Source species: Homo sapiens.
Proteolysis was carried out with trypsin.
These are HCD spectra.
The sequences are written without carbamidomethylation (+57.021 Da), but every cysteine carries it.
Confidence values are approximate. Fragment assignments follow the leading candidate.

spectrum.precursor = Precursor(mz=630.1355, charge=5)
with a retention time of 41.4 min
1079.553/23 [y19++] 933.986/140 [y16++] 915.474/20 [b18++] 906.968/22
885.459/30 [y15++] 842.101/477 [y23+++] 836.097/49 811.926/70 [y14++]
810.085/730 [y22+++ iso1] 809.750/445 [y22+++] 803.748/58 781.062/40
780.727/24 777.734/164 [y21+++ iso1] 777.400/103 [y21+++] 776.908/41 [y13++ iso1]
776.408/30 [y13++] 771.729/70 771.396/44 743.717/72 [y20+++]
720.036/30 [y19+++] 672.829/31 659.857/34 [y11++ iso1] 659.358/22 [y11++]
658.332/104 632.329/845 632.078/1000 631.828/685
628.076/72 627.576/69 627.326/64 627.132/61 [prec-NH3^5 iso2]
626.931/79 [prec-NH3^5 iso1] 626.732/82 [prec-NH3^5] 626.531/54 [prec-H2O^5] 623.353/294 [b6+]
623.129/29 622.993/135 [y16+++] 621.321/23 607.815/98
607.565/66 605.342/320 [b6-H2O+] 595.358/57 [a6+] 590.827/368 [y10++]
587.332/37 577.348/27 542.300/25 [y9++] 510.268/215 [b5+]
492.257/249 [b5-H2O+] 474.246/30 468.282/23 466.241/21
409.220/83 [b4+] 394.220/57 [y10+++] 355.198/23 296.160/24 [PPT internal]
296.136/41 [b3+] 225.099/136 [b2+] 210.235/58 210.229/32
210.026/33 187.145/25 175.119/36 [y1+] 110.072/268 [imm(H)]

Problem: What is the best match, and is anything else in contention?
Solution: HSALTIPPTAGPHPFASFHPGLNPLERER, high

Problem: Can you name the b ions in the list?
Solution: b2, b3, b4, b5, b6 and b18.

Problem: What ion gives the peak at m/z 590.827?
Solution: It is y10++ at m/z 590.827: the last 10 residues (PGLNPLERER), charge 2+.

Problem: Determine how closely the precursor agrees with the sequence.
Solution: The computed m/z is 630.1315; the error is therefore +6.4 ppm.